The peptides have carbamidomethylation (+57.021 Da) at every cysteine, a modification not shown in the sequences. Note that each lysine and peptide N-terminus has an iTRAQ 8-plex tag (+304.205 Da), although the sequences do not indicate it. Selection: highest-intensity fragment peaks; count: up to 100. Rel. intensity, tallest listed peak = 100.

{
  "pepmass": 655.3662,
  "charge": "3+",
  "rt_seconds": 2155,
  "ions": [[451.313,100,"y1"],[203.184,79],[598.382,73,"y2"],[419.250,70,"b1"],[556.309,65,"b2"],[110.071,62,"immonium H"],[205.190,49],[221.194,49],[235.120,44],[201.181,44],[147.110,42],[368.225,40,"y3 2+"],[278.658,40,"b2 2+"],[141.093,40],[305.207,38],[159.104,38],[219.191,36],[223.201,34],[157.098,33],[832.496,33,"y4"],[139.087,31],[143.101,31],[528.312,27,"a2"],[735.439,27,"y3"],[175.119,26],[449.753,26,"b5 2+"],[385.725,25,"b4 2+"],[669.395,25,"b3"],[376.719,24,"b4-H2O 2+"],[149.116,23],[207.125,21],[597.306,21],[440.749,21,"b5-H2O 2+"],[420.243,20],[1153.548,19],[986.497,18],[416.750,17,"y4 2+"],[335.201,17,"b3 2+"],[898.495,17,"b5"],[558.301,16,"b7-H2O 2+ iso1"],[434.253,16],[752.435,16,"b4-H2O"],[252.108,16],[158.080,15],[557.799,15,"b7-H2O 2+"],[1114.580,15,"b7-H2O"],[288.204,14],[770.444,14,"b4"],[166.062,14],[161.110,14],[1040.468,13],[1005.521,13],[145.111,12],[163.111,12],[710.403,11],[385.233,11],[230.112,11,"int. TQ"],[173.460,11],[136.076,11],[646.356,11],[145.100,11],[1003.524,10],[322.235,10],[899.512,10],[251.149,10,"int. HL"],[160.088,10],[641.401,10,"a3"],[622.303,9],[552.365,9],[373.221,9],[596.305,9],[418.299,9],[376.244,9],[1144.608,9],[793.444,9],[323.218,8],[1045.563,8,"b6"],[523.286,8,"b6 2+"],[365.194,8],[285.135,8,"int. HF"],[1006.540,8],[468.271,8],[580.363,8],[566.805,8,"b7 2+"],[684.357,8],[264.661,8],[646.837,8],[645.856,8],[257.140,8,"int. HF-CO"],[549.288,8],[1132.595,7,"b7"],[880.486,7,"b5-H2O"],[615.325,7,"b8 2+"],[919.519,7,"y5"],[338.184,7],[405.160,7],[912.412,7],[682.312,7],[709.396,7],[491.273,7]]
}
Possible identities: {"NHLTQFSPHFK": "99%"}
Mods: only the fixed ones | Precursor mass error: -6.2 ppm | Cleavages seen: 10 of 10 | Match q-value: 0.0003

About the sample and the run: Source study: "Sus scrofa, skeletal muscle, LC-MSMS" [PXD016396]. The origin of the sample is Sus scrofa domesticus. The sample: run type: fraction series; strain: Duroc x Landrace x Large White crossbred; material: longissimus dorsi skeletal muscle; multiplexed diets: control (1.31% lysine), lysine deficiency (0.83% lysine), lysine rescue, pooled reference; fraction: 8. Peptides were produced with trypsin as the protease. Fragmentation was carried out by HCD, with Orbitrap Fusion as the instrument.